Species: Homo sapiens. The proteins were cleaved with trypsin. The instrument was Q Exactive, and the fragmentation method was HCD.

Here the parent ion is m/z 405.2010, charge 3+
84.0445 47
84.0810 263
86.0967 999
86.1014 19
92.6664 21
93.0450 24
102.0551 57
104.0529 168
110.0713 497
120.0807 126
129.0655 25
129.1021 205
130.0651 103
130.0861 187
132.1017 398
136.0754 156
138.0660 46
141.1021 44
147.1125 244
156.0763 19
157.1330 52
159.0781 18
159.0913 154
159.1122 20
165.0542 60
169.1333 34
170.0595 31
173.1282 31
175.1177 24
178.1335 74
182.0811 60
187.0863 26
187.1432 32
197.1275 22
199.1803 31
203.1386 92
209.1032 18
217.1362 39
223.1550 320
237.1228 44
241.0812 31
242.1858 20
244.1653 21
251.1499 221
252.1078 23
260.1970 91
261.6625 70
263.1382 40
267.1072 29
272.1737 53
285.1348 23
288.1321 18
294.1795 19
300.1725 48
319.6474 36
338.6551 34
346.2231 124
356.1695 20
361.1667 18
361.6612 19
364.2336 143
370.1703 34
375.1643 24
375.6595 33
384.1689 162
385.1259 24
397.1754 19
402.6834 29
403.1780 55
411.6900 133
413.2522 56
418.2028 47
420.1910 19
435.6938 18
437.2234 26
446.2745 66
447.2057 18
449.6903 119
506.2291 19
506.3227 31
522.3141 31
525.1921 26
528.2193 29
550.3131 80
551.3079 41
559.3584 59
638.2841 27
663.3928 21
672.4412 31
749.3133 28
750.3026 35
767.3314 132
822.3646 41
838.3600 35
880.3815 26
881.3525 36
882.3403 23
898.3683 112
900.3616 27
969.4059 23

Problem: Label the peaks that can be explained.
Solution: 132.1017 is y1, 203.1386 is y2, 638.2841 is b5, 319.6474 is b5++, 767.3314 is b6, 384.1689 is b6++, 898.3683 is b7, 449.6903 is b7++, 506.2291 is b8++, 749.3133 is b6-H2O, 750.3026 is b6-NH3, 375.1643 is b6-H2O++, 375.6595 is b6-NH3++, 881.3525 is b7-NH3, 525.1921 is internal-HEEE, 84.0445 is immonium E-H2O, 84.0810 is immonium K-NH3, 86.0967 is immonium L/I, 102.0551 is immonium E, 104.0529 is immonium M, 110.0713 is immonium H

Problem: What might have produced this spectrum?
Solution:
1. KNHEEEMLAL [0.98]

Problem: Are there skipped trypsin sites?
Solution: 1 skipped, after K1.

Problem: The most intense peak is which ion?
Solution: Ion: immonium L/I. m/z: 86.0967. Corresponds to the immonium ion of leucine or isoleucine.